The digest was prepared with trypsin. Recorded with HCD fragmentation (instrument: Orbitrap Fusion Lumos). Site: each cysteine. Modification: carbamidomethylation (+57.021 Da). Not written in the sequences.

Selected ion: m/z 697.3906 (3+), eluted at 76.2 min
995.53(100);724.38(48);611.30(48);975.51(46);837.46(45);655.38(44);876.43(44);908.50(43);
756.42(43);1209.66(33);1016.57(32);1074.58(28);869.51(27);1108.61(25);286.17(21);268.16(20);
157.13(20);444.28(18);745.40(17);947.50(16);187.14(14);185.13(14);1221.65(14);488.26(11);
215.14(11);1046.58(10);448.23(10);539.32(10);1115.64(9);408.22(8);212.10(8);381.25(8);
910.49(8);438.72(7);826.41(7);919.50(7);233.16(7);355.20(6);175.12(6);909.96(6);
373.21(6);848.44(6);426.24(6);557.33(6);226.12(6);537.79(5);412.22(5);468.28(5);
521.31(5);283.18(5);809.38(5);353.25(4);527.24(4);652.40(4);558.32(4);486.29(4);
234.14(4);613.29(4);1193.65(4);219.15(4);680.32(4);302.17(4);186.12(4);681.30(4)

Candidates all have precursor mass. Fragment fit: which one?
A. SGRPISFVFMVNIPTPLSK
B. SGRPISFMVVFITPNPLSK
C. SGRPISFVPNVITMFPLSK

The answer is B. Compare the matched b and y ions: 6 for A, 17 for B and 5 for C.

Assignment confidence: near certain, 99%
Labelled peaks: 234.14 [y2], 373.21 [b7^2], 412.22 [internal-NPLS], 426.24 [internal-ITPN], 438.72 [b8^2], 444.28 [y4], 488.26 [b9^2], 537.79 [b10^2], 558.32 [y5], 655.38 [y6], 745.40 [b7], 756.42 [y7], 848.44 [a8], 869.51 [y8], 876.43 [b8], 975.51 [b9], 1016.57 [y9], 1046.58 [a10], 1074.58 [b10], 1115.64 [y10], 1193.65 [a11], 1221.65 [b11]